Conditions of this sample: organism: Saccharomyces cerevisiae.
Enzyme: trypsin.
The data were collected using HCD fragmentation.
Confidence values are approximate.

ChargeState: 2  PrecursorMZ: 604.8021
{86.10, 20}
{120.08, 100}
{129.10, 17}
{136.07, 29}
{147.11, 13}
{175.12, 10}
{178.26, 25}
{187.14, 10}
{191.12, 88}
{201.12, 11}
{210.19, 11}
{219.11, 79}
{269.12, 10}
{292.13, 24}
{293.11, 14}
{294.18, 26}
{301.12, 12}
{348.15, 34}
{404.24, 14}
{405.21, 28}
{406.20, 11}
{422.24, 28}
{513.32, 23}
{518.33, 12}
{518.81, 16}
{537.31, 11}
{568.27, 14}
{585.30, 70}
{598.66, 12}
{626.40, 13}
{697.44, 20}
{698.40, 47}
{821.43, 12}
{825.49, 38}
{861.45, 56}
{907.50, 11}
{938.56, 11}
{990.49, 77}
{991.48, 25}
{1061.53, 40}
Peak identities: 147.11: y1, 294.18: y2, 422.24: y3, 585.30: y4, 861.45: y6, 990.49: y7, 1061.53: y8, 219.11: b2, 348.15: b3, 129.10: y1-H2O, 405.21: y3-NH3, 568.27: y4-NH3, 191.12: a2, 292.13: internal YQ, 293.11: internal EY, 406.20: internal EYI, 86.10: immonium L/I, 120.08: immonium F, 136.07: immonium Y
Assignment: FAEYIYQFK (confidence 0.99)
PTMs: none | Formula: C61H81N11O15 | Precursor error: -1.4 ppm | Explained intensity: 68% | Bonds covered: 7 of 8 | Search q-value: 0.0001 | Neutral mass: 1207.590 Da | Order not shown by the fragments: Y4-I5